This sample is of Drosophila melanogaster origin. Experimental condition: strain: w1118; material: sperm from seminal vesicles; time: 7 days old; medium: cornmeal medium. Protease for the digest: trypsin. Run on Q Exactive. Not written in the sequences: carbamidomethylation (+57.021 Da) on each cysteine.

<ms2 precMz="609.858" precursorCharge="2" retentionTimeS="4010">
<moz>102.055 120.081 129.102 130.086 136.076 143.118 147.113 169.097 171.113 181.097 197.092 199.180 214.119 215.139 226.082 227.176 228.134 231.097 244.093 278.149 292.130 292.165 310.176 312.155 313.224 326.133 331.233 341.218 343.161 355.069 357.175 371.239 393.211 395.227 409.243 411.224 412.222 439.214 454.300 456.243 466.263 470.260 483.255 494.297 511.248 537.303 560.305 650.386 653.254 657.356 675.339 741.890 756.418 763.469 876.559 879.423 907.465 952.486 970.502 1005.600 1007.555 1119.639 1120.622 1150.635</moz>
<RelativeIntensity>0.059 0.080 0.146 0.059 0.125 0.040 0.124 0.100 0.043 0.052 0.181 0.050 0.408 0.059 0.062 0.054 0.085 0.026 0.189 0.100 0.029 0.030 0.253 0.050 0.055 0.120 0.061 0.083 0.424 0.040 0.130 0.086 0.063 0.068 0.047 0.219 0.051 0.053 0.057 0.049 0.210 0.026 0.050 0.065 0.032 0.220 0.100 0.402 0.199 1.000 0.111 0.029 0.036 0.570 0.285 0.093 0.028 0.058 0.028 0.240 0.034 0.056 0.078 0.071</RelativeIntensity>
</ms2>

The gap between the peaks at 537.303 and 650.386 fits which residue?
Gap: 113.083 | Match: leucine or isoleucine (L/I) | Residue mass: 113.084

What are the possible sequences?
1) VNEILLAGVYK, near certain

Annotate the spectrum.
147.113 = y1, 310.176 = y2, 409.243 = y3, 466.263 = y4, 537.303 = y5, 650.386 = y6, 763.469 = y7, 876.559 = y8, 1005.600 = y9, 1119.639 = y10, 214.119 = b2, 343.161 = b3, 456.243 = b4, 129.102 = y1-H2O, 130.086 = y1-NH3, 292.165 = y2-H2O, 494.297 = y9-H2O++, 197.092 = b2-NH3, 326.133 = b3-NH3, 439.214 = b4-NH3, 199.180 = internal IL-CO, 226.082 = internal NE-H2O, 227.176 = internal IL, 228.134 = internal AGV, 244.093 = internal NE, 341.218 = internal LAGV, 357.175 = internal NEI, 470.260 = internal NEIL, 102.055 = imm E, 136.076 = imm Y

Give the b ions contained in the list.
b2, b3 and b4.

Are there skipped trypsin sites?
The peptide contains none.

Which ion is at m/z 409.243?
m/z: 409.243 | Ion: y3 | Description: the last 3 residues (VYK), charge 1+